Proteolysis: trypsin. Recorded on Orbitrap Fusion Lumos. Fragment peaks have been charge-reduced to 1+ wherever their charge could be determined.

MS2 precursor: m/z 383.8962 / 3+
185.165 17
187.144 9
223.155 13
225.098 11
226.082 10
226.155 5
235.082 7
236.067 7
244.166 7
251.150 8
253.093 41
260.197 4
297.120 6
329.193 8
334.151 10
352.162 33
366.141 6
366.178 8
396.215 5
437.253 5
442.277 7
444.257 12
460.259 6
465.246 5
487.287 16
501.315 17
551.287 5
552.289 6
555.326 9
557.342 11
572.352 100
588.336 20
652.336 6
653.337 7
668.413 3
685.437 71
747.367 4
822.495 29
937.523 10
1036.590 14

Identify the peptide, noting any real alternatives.
#1 LVDHIATRPK | 0.99

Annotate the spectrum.
y5 = 572.352; y6 = 685.437; int DH = 253.093; int VDH = 352.162; y7 = 822.495; a2 = 185.165; y4 = 501.315; y9 = 1036.590; int HI-CO = 223.155; int DH-CO = 225.098; y8 = 937.523; y5-NH3 = 555.326; int DHI = 366.178; int HI = 251.150; int ATR = 329.193; y2 = 244.166; int IATR = 442.277; y8-H2O^2 = 460.259; a4 = 437.253; b4 = 465.246; y2-H2O = 226.155; y6-NH3 = 668.413

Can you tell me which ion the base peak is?
m/z 572.352 is labelled y5, which refers to the last 5 residues (ATRPK), charge 1+.